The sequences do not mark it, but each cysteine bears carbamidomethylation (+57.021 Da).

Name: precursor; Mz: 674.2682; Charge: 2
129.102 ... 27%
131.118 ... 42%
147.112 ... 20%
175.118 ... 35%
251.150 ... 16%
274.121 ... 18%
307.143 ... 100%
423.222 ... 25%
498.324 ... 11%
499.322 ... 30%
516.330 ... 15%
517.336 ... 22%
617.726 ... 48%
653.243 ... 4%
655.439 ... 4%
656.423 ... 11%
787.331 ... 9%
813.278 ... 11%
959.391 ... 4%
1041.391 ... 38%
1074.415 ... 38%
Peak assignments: y1-H2O = 129.102; y1 = 147.112; b2 = 274.121; y2 = 307.143; y10(2+) = 617.726; y6 = 787.331; b7 = 813.278; y8 = 959.391; b9 = 1041.391; y9 = 1074.415
Candidate peptides:
- LCDGDHDIDCK, 99%
Matched intensity: 59%
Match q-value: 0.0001
Protein match: Protein YjdM (yjdM, Q88Q12)
Location: 86-96
Species: Pseudomonas putida
Residues the ladder does not order: G4-D5, H6-D7, I8-D9

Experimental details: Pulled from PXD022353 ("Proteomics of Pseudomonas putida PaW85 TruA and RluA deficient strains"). Derived from Pseudomonas putida KT2440. Experimental condition: strain: PaW85 (KT2440 isogenic); material: whole cells; genotype: truA deletion; medium: M9 glucose + casamino acids; time: mid-log phase. Digestion of the proteins employed trypsin. The measurements were made on LTQ Orbitrap XL.